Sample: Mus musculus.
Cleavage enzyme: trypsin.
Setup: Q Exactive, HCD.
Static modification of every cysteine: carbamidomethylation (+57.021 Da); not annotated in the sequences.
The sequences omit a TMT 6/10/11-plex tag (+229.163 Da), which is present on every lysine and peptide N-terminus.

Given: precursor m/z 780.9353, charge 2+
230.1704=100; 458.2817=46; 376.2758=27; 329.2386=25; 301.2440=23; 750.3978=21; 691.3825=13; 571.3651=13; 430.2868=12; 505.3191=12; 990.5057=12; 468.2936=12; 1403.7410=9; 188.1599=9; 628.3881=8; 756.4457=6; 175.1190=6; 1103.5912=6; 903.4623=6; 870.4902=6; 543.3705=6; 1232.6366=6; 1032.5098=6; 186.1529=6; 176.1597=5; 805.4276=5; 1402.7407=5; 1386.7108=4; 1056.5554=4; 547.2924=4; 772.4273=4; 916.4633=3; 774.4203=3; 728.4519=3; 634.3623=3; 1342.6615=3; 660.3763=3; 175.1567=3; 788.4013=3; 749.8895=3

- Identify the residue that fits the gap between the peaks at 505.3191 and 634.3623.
  The gap equals 129.0432 and corresponds to glutamate (E), which has a residue mass of 129.0426.

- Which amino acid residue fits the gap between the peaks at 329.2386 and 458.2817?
  The spacing of 129.0431 matches glutamate (E), whose residue mass is 129.0426.

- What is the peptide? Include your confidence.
  VELGQNGEEK
Certainty: 99%

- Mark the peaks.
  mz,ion
230.17,whole tag
301.24,a1+
329.24,b1+
376.28,y1+
430.29,a2+
458.28,b2+
505.32,y2+
543.37,a3+
571.37,b3+
628.39,b4+
634.36,y3+
691.38,y4+
728.45,a5+
756.45,b5+
772.43,prec-NH3++
788.40,y5-NH3+
805.43,y5+
870.49,b6+
916.46,y6-NH3+
990.51,y7+
1056.56,b8+
1103.59,y8+
1232.64,y9+

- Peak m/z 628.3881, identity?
  Assignment for m/z 628.3881: b4+, i.e. the first 4 residues (VELG), charge 1+.

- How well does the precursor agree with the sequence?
  Error in ppm: 0.0 (calculated m/z 780.9353).

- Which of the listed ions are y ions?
  y1, y2, y3, y4, y5, y7, y8 and y9.